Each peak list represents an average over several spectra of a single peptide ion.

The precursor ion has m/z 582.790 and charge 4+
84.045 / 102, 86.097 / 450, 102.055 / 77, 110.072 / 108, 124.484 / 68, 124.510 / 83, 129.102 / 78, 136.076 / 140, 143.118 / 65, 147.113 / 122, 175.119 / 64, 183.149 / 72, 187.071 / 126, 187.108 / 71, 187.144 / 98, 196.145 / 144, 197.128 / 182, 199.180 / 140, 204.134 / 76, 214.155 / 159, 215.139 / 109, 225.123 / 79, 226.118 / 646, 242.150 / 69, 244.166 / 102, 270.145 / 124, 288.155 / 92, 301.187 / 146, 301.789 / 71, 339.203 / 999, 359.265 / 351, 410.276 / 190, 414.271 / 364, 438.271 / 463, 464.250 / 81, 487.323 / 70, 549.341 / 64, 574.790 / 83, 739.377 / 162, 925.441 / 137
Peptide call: LLPEHDVAYDGN[Deamidated]PLAQQHGPR (confidence 0.60); else YILDGKDNNDIAEKMFISNK (confidence 0.10)
The evidence is split between these peptides.
What each peak is, taking the likeliest candidate: 175.119 = y1; 225.123 = y4-17^2; 199.180 = a2; 84.045 = Imm-E-18; 86.097 = Imm-L/I; 102.055 = Imm-E; 110.072 = Imm-H; 136.076 = Imm-Y

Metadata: Taxon: Escherichia coli. Frag. method: HCD.